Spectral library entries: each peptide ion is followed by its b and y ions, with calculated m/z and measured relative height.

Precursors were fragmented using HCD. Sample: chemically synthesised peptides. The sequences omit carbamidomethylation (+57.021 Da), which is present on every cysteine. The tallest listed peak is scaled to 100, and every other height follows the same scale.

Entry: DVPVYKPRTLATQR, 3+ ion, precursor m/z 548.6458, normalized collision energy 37
617.3568 100.0 <y10++>; 715.4174 79.0 <y12++>; 666.8909 50.0 <y11++>; 471.7776 18.0 <y8++>; 535.8251 14.0 <y9++>; 175.1190 13.0 <y1+>; 215.1026 5.0 <b2+>; 689.3940 3.0 <y6+>; 312.1554 1.0 <b3+>; 475.2623 1.0 <y4+>;
588.3464 1.0 <y5+>

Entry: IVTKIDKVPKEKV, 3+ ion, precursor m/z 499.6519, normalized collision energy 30
642.8979 100.0 <y11++>; 600.3715 64.0 <y5+>; 699.4399 34.0 <y6+>; 300.6894 31.0 <y5++>; 692.4321 27.0 <y12++>; 213.1598 24.0 <b2+>; 449.2920 14.0 <b8++>; 528.3266 13.0 <y9++>; 798.5084 12.0 <b7+>; 592.3741 11.0 <y10++>;
897.5768 8.0 <b8+>; 670.4134 7.0 <b6+>; 246.1812 6.0 <y2+>; 375.2238 6.0 <y3+>; 414.2711 6.0 <y7++>; 350.2236 5.0 <y6++>; 690.4347 5.0 <b12++>; 1055.6459 5.0 <y9+>; 118.0863 4.0 <y1+>; 442.3024 4.0 <b4+>;
942.5618 4.0 <y8+>; 314.2074 3.0 <b3+>; 399.7578 3.0 <b7++>; 503.3188 3.0 <y4+>; 555.3865 3.0 <b5+>; 827.5349 3.0 <y7+>

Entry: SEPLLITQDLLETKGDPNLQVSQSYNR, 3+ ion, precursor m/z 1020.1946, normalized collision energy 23
1203.5984 100.0 <y21++>; 1260.1405 77.2 <y22++>; 540.3028 43.9 <b5+>; 1316.6825 33.3 <y23++>; 1153.0746 28.1 <y20++>; 1305.6545 24.6 <y11+>; 427.2187 22.8 <b4+>; 754.3478 22.8 <y6+>; 1421.7509 22.8 <y25++>; 217.0819 19.3 <b2+>;
653.3309 19.3 <y11++>; 918.4478 17.5 <y16++>; 1089.0453 17.5 <y19++>; 981.4749 15.8 <y8+>; 853.4163 14.0 <y7+>; 853.9265 14.0 <y15++>; 974.9898 14.0 <y17++>; 1031.5319 14.0 <y18++>; 314.1347 12.3 <b3+>; 539.2573 7.0 <y4+>;
803.4026 7.0 <y14++>; 1094.5588 5.3 <y9+>; 1373.2245 5.3 <y24++>; 1477.7030 5.3 <y13+>; 289.1619 3.5 <y2+>; 452.2252 3.5 <y3+>; 667.3158 3.5 <y5+>; 877.4645 3.5 <b16++>; 1039.5544 3.5 <b19++>; 1110.6041 3.5 <b10+>;
1223.6882 3.5 <b11+>; 1753.9219 3.5 <b16+>; 175.1190 1.8 <y1+>; 882.4931 1.8 <b8+>; 997.5201 1.8 <b9+>; 1103.5837 1.8 <b20++>; 1352.7307 1.8 <b12+>

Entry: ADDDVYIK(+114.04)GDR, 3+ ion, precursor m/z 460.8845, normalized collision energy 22
347.1674 100.0 <y3+>; 589.3052 96.0 <y4+>; 597.7911 96.0 <y9++>; 295.1562 84.0 <y4++>; 433.2299 78.0 <y6++>; 655.3046 72.0 <y10++>; 351.6983 60.0 <y5++>; 187.0713 52.0 <b2+>; 865.4526 48.0 <y6+>; 702.3893 47.0 <y5+>;
679.2570 33.0 <b6+>; 516.1936 31.0 <b5+>; 482.7642 27.0 <y7++>; 540.2776 19.0 <y8++>; 417.1252 17.0 <b4+>; 175.1190 9.0 <y1+>; 302.0983 9.0 <b3+>; 792.3410 9.0 <b7+>; 290.1459 6.0 <y2+>; 517.7431 3.0 <b8++>;
964.5211 3.0 <y7+>; 1079.5480 1.0 <y8+>

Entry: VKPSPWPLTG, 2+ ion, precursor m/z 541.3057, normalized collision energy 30
177.0870 100.0 <y2+>; 228.1707 66.0 <b2+>; 387.2238 65.0 <y4+>; 854.4407 56.0 <y8+>; 905.5244 48.0 <b8+>; 695.3875 46.0 <b6+>; 396.7238 44.0 <b7++>; 670.3559 23.0 <y6+>; 348.1974 6.0 <b6++>; 982.5356 6.0 <y9+>;
453.2658 5.0 <b8++>; 503.7896 5.0 <b9++>; 290.1711 4.0 <y3+>; 573.3031 4.0 <y5+>; 325.2234 3.0 <b3+>; 412.2554 3.0 <b4+>; 757.3879 3.0 <y7+>; 509.3082 2.0 <b5+>; 792.4403 2.0 <b7+>

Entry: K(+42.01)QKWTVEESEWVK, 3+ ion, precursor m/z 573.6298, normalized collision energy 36
906.4203 100.0 <y7+>; 299.1714 87.0 <b2+>; 147.1128 71.0 <y1+>; 648.3351 68.0 <y5+>; 714.3933 66.0 <b5+>; 432.2605 61.0 <y3+>; 777.3777 57.0 <y6+>; 246.1812 51.0 <y2+>; 613.3456 36.0 <b4+>; 561.3031 24.0 <y4+>;
357.7003 22.0 <b5++>; 427.2664 20.0 <b3+>; 1005.4888 20.0 <y8+>; 813.4617 18.0 <b6+>; 307.1765 11.0 <b4++>; 1106.5364 11.0 <y9+>

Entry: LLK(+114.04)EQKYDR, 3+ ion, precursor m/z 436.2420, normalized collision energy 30
540.7753 100.0 <y7++>; 597.3173 67.0 <y8++>; 453.2092 24.0 <y3+>; 838.4053 24.0 <y6+>; 175.1190 16.0 <y1+>; 709.3628 15.0 <y5+>; 581.3042 12.0 <y4+>; 227.1754 9.0 <b2+>; 290.1459 7.0 <y2+>; 291.1557 3.0 <y4++>;
355.1850 3.0 <y5++>; 469.3133 3.0 <b3+>; 419.7063 2.0 <y6++>

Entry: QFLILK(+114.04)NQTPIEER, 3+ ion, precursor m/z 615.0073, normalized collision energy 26
643.3409 100.0 <y5+>; 744.3887 24.0 <y6+>; 322.1741 20.0 <y5++>; 671.3597 17.0 <y10++>; 614.8177 11.0 <y9++>; 389.2183 10.0 <b3+>; 276.1343 9.0 <b2+>; 986.4902 9.0 <y8+>; 433.2041 7.0 <y3+>; 486.2873 6.0 <b7++>;
784.4437 6.0 <y12++>; 175.1190 5.0 <y1+>; 304.1616 5.0 <y2+>; 727.9017 5.0 <y11++>; 872.4472 5.0 <y7+>; 502.3024 4.0 <b4+>; 546.2882 4.0 <y4+>; 372.6980 2.0 <y6++>; 857.9780 2.0 <y13++>